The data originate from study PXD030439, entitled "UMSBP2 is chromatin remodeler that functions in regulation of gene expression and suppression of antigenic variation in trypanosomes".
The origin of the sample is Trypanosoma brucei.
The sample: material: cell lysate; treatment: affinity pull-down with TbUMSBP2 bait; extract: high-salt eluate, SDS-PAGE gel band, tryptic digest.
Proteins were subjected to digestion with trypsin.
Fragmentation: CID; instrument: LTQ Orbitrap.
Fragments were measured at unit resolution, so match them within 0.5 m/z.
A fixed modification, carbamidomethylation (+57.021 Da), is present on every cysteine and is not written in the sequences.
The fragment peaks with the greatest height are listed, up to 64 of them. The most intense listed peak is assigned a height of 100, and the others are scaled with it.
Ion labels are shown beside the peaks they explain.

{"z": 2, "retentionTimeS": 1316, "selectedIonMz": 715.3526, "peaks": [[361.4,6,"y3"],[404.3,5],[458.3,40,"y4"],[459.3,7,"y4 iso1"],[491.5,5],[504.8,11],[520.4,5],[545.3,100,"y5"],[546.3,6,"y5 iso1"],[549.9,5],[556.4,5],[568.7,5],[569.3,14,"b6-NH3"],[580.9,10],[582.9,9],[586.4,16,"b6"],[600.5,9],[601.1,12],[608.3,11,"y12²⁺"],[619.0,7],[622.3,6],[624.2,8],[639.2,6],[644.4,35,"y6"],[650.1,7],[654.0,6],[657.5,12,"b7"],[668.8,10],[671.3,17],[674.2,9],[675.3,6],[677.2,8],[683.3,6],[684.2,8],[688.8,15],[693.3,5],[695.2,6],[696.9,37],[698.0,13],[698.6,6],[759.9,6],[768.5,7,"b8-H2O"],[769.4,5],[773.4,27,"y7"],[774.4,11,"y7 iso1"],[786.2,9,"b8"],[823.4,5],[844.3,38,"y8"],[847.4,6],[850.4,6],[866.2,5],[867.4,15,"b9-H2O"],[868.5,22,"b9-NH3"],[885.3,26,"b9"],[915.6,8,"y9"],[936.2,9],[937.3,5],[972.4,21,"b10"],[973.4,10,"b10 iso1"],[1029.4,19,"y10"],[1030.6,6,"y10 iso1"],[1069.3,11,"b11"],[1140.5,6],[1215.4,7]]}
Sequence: TLADNAAEVSPEGR (confidence 99%)
Modifications: none | Elemental formula: C58H96N18O24 | Calculated mass: 1428.6845 Da | Explained intensity: 59% | Backbone bonds with an ion: 9 of 13 | From protein: Damage-control phosphatase ARMT1-like metal-binding domain-containing protein (Tb07.27E10.470, Q57ZG8) | Location: 310-323 | Measured neutral mass: 1428.691 Da